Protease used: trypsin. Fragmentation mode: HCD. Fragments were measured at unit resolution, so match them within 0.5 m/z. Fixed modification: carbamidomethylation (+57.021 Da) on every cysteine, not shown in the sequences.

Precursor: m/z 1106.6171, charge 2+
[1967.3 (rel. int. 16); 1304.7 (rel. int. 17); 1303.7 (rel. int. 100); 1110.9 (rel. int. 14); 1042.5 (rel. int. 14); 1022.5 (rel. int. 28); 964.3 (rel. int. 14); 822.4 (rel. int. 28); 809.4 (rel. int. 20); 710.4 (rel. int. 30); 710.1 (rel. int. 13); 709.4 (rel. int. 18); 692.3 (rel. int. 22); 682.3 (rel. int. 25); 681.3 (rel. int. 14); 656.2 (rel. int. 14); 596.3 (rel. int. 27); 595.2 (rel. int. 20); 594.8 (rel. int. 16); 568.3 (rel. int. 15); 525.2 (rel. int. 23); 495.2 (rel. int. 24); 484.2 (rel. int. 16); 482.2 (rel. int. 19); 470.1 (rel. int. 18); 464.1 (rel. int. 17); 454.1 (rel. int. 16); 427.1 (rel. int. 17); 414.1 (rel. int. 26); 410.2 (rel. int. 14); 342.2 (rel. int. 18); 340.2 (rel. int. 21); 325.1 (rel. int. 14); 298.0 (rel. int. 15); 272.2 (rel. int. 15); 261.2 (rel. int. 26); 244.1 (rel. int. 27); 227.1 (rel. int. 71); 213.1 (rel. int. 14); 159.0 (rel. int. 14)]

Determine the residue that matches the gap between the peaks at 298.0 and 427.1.
The distance between the peaks is 129.1, which fits the residue mass of glutamate (E), 129.0.

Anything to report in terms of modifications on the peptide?
The answer is no.

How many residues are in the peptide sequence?
The peptide has 21 residues.

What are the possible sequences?
#1 SLPELGQALPALSILDVSFNK | 0.99

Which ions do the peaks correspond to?
244.1: y2-NH3+
261.2: y2+
298.0: b3+
427.1: b4+
495.2: y4+
568.3: y10++
594.8: y11-H2O++
692.3: y6-NH3+
709.4: y6+
822.4: y7+
1022.5: y9+
1303.7: y12+
1304.7: y12+ iso1

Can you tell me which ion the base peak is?
The identity of the m/z 1303.7 peak is y12+: the last 12 residues (PALSILDVSFNK), charge 1+.

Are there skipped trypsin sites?
None present.

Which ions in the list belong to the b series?
b3 and b4.